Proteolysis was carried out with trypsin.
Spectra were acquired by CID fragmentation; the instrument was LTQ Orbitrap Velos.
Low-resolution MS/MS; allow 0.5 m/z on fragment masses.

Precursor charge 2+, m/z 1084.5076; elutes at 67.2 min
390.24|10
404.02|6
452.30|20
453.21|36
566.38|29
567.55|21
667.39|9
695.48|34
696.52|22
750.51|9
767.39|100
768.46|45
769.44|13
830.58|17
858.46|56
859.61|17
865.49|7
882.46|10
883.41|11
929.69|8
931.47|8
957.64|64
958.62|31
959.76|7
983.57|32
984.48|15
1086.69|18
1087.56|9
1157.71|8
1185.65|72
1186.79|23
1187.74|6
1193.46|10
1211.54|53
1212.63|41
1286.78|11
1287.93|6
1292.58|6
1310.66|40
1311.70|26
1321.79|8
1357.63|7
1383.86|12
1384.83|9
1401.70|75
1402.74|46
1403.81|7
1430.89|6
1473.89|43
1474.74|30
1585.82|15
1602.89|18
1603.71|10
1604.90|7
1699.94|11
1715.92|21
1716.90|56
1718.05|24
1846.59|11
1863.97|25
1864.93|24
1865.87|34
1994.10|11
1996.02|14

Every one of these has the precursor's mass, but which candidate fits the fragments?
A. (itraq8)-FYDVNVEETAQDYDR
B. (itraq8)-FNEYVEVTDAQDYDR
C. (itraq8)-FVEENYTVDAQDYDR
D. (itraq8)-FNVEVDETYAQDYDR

(B)
Matches (b and y ions) = 9 for A, 21 for B, 13 for C and 11 for D.

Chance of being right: 99%
Annotated peaks: b1 (452.30), y3 (453.21), b2 (566.38), a3 (667.39), b3 (695.48), y6 (767.39), y6 isotope (768.46), a4 (830.58), b4 (858.46), b4 isotope (859.61), y7-NH3 (865.49), y7 (882.46), a5 (929.69), b5 (957.64), b5 isotope (958.62), y8 (983.57), y8 isotope (984.48), b6 (1086.69), b6 isotope (1087.56), a7 (1157.71), b7 (1185.65), b7 isotope (1186.79), y10 (1211.54), y10 isotope (1212.63), b8 (1286.78), b8 isotope (1287.93), y11-H2O (1292.58), y11 (1310.66), y11 isotope (1311.70), b9-H2O (1383.86), b9-H2O isotope (1384.83), b9 (1401.70), b9 isotope (1402.74), y12 (1473.89), y12 isotope (1474.74), y13-NH3 (1585.82), y13 (1602.89), y13 isotope (1603.71), b12 (1715.92), y14 (1716.90), y14 isotope (1718.05), b14 (1994.10)